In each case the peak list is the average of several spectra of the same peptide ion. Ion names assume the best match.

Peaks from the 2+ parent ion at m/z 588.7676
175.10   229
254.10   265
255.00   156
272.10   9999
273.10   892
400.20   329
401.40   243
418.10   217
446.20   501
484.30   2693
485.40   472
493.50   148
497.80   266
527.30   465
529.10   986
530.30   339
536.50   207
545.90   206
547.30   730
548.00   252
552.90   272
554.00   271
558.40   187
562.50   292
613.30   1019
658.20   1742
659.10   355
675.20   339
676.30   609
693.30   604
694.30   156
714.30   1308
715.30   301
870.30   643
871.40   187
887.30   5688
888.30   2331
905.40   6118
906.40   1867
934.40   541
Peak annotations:
m/z 175.10: y1
m/z 484.30: y4
m/z 613.30: y5
m/z 714.30: y6
m/z 934.40: y8
m/z 693.30: b6
m/z 905.40: b8
m/z 254.10: y2-H2O
m/z 446.20: b4-NH3
m/z 547.30: b5-NH3
m/z 675.20: b6-H2O
m/z 676.30: b6-NH3
m/z 887.30: b8-H2O
m/z 272.10: a3 or y2
m/z 485.40: y4 13C
m/z 694.30: b6 13C
m/z 715.30: y6 13C
m/z 906.40: b8 13C
Leading candidate: QNGYTEPDPR - 99%
Modified residues: none
Elemental formula: C49H73N15O19
Calculated monoisotopic mass: 1175.5207 Da
Bonds covered: 6 of 9
Organism: Schizosaccharomyces pombe
Residues the ladder does not order: Q1-N2, G3-Y4, P7-D8

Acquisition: Sample origin: Schizosaccharomyces pombe. Fragmentation type: CID. Fragments were measured at unit resolution, so match them within 0.5 m/z.